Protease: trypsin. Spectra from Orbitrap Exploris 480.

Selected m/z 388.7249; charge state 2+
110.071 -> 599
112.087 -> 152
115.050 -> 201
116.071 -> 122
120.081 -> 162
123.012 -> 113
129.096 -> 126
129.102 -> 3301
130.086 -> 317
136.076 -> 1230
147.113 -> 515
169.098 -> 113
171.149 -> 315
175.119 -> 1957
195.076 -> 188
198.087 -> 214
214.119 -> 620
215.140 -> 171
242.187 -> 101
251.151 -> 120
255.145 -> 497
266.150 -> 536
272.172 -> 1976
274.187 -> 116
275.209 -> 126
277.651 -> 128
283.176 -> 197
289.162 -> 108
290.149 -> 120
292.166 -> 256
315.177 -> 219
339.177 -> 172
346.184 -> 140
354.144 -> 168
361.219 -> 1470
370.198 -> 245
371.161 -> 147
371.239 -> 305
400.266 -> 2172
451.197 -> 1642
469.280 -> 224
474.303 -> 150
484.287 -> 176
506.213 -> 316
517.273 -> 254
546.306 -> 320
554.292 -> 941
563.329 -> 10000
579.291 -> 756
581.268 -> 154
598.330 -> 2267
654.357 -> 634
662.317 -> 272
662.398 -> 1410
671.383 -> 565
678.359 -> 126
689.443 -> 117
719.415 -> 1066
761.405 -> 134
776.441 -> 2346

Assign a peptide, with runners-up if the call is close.
GGVYKPR, 99%

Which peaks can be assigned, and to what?
R-NH3 immonium (112.087) | b2 (115.050) | Y immonium (136.076) | y1 (175.119) | b3 (214.119) | y2-NH3 (255.145) | y2 (272.172) | int. YK (292.166) | y3 (400.266) | y4-NH3 (546.306) | y4 (563.329) | y5 (662.398) | y6 (719.415) | p (776.441)